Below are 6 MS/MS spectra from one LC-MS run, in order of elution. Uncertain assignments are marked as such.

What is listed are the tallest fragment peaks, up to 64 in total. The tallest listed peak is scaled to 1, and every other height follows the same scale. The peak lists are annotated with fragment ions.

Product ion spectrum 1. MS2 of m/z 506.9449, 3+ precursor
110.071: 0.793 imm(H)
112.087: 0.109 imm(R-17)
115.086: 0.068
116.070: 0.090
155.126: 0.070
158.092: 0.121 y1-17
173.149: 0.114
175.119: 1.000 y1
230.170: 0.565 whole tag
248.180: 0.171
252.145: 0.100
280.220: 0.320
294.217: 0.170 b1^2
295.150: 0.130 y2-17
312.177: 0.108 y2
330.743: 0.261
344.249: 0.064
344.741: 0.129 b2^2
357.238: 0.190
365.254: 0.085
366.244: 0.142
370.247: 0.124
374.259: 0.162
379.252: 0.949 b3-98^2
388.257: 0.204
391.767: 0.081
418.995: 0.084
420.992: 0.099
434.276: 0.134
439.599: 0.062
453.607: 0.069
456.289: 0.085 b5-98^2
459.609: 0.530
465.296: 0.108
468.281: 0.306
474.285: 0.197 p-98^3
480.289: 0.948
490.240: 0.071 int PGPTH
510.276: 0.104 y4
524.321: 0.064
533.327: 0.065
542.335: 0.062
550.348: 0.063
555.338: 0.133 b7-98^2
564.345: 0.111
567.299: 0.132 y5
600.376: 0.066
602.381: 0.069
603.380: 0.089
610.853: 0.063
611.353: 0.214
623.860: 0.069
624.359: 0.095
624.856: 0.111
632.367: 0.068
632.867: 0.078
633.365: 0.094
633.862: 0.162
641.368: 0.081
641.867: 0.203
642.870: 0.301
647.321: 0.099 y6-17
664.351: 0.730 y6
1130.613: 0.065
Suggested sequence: [TMT6plex]-K[TMT6plex]TS[Phospho]PGPTHR
Confidence: confident

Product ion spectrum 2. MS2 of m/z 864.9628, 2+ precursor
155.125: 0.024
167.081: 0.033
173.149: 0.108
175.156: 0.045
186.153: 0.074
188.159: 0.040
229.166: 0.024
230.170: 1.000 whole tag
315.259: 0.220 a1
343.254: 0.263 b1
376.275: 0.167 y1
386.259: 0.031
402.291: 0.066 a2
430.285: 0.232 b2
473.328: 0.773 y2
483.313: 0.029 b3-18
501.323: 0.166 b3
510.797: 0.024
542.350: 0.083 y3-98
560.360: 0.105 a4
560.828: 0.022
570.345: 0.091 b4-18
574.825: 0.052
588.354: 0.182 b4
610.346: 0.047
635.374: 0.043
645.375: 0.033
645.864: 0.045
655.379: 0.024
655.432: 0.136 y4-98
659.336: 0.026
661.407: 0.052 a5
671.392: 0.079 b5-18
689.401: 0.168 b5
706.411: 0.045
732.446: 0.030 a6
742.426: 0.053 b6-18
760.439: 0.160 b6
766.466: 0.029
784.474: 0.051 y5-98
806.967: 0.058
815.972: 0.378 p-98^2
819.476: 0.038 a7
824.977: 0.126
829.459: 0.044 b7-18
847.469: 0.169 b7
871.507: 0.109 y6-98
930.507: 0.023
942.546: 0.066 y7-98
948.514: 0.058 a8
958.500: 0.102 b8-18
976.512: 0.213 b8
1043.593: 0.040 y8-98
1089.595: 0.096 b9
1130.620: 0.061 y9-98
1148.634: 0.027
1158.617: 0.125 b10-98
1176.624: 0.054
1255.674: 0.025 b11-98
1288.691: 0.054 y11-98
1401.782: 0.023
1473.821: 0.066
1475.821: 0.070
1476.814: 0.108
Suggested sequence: [TMT6plex]-LSASTASELS[Phospho]PK[TMT6plex]
Confidence: confident

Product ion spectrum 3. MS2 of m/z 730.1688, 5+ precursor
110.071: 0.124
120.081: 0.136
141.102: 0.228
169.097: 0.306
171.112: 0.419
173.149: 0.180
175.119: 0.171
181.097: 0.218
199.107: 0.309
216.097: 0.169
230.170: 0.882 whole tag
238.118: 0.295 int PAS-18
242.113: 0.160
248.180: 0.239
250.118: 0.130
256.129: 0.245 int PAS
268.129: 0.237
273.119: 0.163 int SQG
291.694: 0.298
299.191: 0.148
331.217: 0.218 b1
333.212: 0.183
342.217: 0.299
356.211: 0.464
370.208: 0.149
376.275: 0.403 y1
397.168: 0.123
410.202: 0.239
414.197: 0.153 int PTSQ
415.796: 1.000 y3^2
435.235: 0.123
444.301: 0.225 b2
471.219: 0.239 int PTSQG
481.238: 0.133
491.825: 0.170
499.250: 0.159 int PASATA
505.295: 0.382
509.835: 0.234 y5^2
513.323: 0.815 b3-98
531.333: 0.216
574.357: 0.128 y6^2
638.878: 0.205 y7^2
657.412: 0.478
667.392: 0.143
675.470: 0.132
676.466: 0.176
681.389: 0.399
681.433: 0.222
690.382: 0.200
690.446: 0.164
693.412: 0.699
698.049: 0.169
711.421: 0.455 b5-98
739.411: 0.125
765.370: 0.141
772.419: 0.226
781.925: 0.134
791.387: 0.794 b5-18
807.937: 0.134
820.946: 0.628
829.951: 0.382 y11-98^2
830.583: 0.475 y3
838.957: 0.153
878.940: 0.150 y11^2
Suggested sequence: [TMT6plex]-TLS[Phospho]PTPASATAPTSQGIPTS[Phospho]DEESTPK[TMT6plex]K[TMT6plex]
Confidence: unlikely
Could also be: [TMT6plex]-TLS[Phospho]PTPASATAPTSQGIPT[Phospho]SDEESTPK[TMT6plex]K[TMT6plex] [unlikely]; [TMT6plex]-TLSPT[Phospho]PASATAPTSQGIPTS[Phospho]DEESTPK[TMT6plex]K[TMT6plex] [unlikely]; [TMT6plex]-TLSPT[Phospho]PASATAPTSQGIPT[Phospho]SDEESTPK[TMT6plex]K[TMT6plex] [unlikely]
Same sequence; the site is what is uncertain.

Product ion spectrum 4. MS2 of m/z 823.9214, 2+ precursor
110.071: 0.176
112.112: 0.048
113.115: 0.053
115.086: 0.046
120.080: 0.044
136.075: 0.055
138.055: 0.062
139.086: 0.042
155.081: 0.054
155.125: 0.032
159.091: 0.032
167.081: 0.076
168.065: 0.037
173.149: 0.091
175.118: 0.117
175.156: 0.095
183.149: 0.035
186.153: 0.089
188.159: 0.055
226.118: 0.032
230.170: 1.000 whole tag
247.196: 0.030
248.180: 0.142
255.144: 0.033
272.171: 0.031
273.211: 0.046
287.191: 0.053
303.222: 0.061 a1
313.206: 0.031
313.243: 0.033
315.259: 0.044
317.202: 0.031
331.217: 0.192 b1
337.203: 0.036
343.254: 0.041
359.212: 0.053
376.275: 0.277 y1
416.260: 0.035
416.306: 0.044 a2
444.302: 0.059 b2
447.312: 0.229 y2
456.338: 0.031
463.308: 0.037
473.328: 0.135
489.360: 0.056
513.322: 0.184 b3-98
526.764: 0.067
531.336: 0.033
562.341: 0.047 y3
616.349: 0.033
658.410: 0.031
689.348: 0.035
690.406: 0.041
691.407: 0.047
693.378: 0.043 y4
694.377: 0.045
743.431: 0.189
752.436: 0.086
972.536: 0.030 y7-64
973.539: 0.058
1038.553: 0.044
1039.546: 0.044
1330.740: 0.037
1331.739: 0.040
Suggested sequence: [TMT6plex]-TIS[Phospho]PM[Oxidation]VMDAK[TMT6plex]
Confidence: confident

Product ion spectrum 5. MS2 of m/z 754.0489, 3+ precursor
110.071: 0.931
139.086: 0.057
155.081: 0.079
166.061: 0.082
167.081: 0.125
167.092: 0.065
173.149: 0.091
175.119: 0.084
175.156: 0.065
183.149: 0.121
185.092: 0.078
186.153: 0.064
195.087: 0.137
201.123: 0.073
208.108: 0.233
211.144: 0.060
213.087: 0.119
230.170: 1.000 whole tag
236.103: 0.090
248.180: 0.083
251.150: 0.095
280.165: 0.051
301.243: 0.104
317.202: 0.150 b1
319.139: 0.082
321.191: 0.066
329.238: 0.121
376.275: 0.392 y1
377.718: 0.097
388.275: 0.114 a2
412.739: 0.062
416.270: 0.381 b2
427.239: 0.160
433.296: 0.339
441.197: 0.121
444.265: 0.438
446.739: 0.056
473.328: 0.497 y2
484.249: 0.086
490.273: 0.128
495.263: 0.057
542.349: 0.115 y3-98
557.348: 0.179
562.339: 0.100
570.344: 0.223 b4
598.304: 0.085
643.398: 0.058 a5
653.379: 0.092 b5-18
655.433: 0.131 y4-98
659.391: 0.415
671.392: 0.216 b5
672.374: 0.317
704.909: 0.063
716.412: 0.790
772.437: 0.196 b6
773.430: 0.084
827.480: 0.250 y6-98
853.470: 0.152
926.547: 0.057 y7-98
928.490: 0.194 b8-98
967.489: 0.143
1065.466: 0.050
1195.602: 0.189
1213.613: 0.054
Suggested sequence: [TMT6plex]-SVPGTTSS[Phospho]PLVGDIS[Phospho]PK[TMT6plex]
Confidence: likely
Could also be: [TMT6plex]-SVPGTTS[Phospho]SPLVGDIS[Phospho]PK[TMT6plex] [unlikely]
Same sequence; the site is what is uncertain.
Probable second peptide in the scan: [TMT6plex]-VDIDT[Phospho]PDIDIHGPEGK[TMT6plex] [z=3] - y2 433.296, b2 444.265, b3 557.348, y3 562.339, y4 659.391, b4 672.374, y5 716.412, y6 853.470, b7 1065.466

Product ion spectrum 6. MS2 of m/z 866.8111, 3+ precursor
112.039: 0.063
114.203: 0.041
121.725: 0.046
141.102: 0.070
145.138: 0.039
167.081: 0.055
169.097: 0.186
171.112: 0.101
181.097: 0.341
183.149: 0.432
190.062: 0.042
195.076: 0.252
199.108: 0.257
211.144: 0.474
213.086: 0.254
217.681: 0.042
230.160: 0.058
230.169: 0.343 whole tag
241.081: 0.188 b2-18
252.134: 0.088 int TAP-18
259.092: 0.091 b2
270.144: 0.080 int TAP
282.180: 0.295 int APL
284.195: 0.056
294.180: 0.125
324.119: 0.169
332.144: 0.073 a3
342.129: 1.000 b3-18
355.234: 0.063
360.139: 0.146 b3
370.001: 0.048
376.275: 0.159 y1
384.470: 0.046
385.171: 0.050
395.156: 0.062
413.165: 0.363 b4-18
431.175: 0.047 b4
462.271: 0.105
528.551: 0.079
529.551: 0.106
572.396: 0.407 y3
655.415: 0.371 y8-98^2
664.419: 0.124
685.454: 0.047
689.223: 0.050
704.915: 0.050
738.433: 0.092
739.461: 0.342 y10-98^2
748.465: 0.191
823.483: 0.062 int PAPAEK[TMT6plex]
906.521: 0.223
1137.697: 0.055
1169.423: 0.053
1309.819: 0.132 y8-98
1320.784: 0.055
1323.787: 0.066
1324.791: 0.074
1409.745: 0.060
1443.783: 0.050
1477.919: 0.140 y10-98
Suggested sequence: [Acetyl]-SETAPLAPTIPAPAEK[TMT6plex]T[Phospho]PVK[TMT6plex]
Confidence: probable

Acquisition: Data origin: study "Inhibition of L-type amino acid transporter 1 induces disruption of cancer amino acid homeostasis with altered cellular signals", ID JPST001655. Species sampled: Homo sapiens. Tryptic phosphopeptides enriched by Fe(III)-IMAC, TMT 10-plex labeled, mixed, high pH C18 fractionated; nano LC-MS/MS on Q Exactive, MS2-based TMT quantitation. Digested with trypsin. Instrument of acquisition: Q Exactive.